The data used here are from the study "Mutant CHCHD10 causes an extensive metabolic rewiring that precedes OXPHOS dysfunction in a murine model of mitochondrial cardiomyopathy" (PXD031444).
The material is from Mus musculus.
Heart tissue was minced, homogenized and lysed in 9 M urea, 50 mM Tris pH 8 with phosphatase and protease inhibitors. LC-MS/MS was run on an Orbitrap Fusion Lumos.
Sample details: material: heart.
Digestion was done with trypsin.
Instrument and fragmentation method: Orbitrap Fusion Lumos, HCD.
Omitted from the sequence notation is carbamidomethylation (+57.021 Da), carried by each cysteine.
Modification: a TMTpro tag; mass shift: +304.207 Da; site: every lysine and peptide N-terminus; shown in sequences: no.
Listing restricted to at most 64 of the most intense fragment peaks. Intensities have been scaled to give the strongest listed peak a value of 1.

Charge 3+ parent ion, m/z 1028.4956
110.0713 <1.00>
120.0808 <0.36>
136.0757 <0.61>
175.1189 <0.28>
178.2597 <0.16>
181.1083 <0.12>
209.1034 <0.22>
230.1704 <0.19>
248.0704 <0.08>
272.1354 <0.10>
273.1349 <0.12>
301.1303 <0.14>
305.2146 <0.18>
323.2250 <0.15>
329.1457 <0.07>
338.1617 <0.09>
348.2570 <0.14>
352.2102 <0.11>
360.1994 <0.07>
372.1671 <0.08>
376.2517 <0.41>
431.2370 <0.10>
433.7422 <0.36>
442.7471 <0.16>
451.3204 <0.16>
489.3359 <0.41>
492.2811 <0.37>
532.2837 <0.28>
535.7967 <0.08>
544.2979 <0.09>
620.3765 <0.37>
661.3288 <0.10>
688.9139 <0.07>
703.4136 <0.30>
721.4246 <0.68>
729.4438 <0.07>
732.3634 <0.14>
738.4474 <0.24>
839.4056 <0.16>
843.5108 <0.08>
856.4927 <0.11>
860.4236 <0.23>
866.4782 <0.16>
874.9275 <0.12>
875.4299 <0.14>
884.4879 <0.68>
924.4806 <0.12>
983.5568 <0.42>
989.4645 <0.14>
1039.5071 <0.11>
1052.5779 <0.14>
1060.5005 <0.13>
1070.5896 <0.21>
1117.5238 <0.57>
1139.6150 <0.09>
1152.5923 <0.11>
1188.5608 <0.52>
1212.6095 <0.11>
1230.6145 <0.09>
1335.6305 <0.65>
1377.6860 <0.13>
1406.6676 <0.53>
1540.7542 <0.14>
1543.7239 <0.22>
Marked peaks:
m/z 175.12: y1 +R
m/z 360.20: y3 +AN
m/z 431.24: y4 +A
m/z 532.28: y5 +T
m/z 661.33: y6 +E
m/z 732.36: y7 +A
m/z 860.42: y8 +Q
m/z 989.46: y9 +E
m/z 1060.50: y10 +A
m/z 1117.52: y11 +G
m/z 1188.56: y12 +A
m/z 1335.63: y13 +F
m/z 1406.67: y14 +A
m/z 1543.72: y15 +H
m/z 376.25: b1 +A
m/z 489.34: b2 +I
m/z 620.38: b3 +M
m/z 721.42: b4 +T
m/z 884.49: b5 +Y
m/z 983.56: b6 +V
m/z 1070.59: b7 +S
m/z 1230.61: b8 +C
m/z 1377.69: b9 +F
m/z 1540.75: b10 +Y
m/z 839.41: b11++ +H
m/z 874.93: b12++ +A
m/z 272.14: y2-NH3
m/z 703.41: b4-H2O
m/z 866.48: b5-H2O
m/z 1052.58: b7-H2O
m/z 1212.61: b8-H2O
m/z 348.26: a1
m/z 856.49: a5
m/z 181.11: HA-CO internal
m/z 209.10: HA internal
m/z 248.07: SC internal
m/z 273.13: YH-CO internal
m/z 301.13: YH internal
m/z 329.15: AEQ internal
m/z 372.17: YHA internal
m/z 110.07: imm. H
m/z 120.08: imm. F
m/z 136.08: imm. Y
m/z 305.21: tag ion
m/z 875.43: b12++ isotope
Peptide matches:
1. AIMTYVSCFYHAFAGAEQAETAANR | 0.99
PTMs: only the fixed ones
Elemental formula: C130[13C]7H204N34[15N]2O41S2
Matched intensity: 81%
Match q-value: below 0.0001
Measured neutral mass: 3082.465 Da
Stretches of unproven order: A23-N24